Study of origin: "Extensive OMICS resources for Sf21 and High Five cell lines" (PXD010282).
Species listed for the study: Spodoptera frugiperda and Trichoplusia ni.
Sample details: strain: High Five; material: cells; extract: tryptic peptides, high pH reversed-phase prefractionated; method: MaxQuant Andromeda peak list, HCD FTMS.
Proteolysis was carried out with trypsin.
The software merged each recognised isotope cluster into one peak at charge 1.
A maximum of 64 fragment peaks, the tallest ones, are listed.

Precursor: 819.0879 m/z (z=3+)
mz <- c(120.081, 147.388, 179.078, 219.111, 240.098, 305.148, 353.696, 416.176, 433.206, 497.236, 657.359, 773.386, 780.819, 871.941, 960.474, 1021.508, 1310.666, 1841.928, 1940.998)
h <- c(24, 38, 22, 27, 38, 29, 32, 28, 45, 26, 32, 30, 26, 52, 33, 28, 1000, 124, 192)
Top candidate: GTEQVVVDAFVPPRPPNTTSESK [0.90]
PTMs: none
Molecular formula: C107H171N29O37
Mass error: +1.1 ppm
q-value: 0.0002
Protein match: E3 ubiquitin-protein ligase CBL (LOC113505180, A0A7E5WTE5)
Location: 410-432
Organism: Trichoplusia ni
Precursor neutral mass: 2454.242 Da
Fragment ions: y9 (960.474), y12 (1310.666), y16++ (871.941), y17 (1841.928), y18 (1940.998), b4 (416.176), b5-H2O (497.236), AF internal (219.111), VDAF internal (433.206), imm(F) (120.081)